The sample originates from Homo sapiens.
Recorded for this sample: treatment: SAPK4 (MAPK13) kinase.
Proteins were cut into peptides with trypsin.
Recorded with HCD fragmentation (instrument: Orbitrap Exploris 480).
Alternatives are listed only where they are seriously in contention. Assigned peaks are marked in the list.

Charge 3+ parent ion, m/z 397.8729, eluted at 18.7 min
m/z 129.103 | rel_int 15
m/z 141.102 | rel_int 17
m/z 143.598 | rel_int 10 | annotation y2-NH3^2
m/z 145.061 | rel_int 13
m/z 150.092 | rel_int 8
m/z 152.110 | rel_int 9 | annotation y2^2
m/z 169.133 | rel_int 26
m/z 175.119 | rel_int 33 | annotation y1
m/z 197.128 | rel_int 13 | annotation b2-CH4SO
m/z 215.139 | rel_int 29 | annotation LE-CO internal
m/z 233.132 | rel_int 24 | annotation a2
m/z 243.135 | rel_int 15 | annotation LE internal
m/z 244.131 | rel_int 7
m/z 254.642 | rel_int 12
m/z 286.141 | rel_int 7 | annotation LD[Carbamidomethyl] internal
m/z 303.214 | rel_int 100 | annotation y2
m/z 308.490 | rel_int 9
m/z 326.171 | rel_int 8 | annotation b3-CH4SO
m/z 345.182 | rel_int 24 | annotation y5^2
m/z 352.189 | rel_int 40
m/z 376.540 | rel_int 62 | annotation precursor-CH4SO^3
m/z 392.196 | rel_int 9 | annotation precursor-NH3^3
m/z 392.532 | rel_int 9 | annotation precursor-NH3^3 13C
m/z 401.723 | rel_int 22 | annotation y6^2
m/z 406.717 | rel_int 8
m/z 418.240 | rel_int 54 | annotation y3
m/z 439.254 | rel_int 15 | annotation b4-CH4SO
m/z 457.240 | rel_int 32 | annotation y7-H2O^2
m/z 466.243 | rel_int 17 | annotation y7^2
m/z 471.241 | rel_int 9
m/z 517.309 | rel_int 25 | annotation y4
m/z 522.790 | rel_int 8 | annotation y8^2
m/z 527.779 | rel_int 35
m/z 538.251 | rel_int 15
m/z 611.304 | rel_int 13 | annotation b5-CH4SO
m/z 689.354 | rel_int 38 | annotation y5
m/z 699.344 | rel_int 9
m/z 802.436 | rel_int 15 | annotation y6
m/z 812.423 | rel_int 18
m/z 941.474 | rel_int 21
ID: M[Oxidation]LELD[Carbamidomethyl]VDKR
ID confidence: highly likely
Mods: oxidation on M1 and carbamidomethylation on D5
Formula: C49H86N14O18S
Monoisotopic mass: 1190.5965 Da
Precursor error: +0.3 ppm
Share of listed intensity explained: 69%
Bonds covered: 8 of 8
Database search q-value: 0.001
Source protein: Mitogen-activated protein kinase 13 (MAPK13, O15264)
Organism: Homo sapiens
Observed mass: 1190.597 Da